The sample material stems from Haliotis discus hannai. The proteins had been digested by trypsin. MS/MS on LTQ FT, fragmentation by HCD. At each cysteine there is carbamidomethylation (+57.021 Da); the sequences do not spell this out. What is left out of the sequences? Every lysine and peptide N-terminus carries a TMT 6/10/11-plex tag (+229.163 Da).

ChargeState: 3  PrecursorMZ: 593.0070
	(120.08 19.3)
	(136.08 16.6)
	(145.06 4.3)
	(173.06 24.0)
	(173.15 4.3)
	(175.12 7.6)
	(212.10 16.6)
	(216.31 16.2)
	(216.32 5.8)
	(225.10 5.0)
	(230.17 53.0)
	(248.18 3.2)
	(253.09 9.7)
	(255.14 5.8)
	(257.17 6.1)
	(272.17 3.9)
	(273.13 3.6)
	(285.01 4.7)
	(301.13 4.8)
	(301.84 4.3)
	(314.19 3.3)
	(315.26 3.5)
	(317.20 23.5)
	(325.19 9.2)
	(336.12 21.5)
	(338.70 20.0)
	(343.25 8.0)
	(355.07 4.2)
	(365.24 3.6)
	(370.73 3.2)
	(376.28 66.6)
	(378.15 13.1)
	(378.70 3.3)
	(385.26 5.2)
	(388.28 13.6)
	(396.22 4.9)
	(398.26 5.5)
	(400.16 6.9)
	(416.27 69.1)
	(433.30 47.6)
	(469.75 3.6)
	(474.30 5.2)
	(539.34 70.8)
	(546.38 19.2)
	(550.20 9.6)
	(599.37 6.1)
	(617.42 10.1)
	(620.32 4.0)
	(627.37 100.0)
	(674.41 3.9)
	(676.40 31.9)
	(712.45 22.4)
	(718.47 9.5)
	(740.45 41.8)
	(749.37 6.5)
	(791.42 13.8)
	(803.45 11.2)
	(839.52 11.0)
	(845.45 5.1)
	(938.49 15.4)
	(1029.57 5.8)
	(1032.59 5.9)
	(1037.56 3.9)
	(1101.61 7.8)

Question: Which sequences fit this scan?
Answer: {"SVPNIVFDHYK": 0.99}

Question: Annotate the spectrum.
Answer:
- 376.28: y1
- 539.34: y2
- 676.40: y3
- 338.70: y3²⁺
- 791.42: y4
- 396.22: y4²⁺
- 938.49: y5
- 469.75: y5²⁺
- 1037.56: y6
- 317.20: b1
- 416.27: b2
- 627.37: b4
- 740.45: b5
- 839.52: b6
- 1101.61: b8
- 398.26: b2-H2O
- 388.28: a2
- 599.37: a4
- 712.45: a5
- 212.10: int. PN
- 225.10: int. DH-CO
- 253.09: int. DH
- 273.13: int. HY-CO
- 301.13: int. HY
- 325.19: int. PNI
- 400.16: int. FDH
- 120.08: imm. F
- 136.08: imm. Y
- 230.17: cleaved tag

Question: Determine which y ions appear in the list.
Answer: y1, y2, y3, y4, y5 and y6.

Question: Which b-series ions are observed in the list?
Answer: b1, b2, b4, b5, b6 and b8.